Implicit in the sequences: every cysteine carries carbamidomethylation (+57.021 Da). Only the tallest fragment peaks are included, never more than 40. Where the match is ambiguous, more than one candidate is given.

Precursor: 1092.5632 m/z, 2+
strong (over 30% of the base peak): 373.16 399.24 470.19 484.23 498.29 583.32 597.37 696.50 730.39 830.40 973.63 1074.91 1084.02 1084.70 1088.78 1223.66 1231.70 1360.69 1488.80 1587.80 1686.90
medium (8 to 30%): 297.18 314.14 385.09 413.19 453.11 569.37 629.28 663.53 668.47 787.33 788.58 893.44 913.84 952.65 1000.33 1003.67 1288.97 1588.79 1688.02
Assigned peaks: y3 at 373.16, y9 at 973.63, b6 at 597.37, b5 at 498.29, y12 at 1360.69, p-H2O²⁺ at 1084.02, b4 at 399.24, y14 at 1587.80, y13 at 1488.80, b7 at 696.50, y15 at 1686.90, y11 at 1231.70, y7 at 730.39, a6 at 569.37, y15 M+1 at 1688.02, a7 at 668.47, y6 at 629.28, y8 at 787.33, y14 M+1 at 1588.79, y16²⁺ at 893.44
Peptide call: LGLDVVVQEEEWGTGAKPEK
Estimated confidence: 99%
Modified residues: none; Theoretical neutral mass: 2183.1110 Da; Share of listed intensity explained: 56%; Backbone bonds with an ion: 11 of 19; Precursor neutral mass: 2183.112 Da

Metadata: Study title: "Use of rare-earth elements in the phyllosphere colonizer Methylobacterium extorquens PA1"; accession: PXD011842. The sample was obtained from Methylorubrum extorquens PA1. The sample: strain: PA1; material: bacterial cells. The enzyme used for digestion was trypsin. Data were collected with HCD fragmentation on Orbitrap Fusion. Fragment tolerance: 0.5 m/z.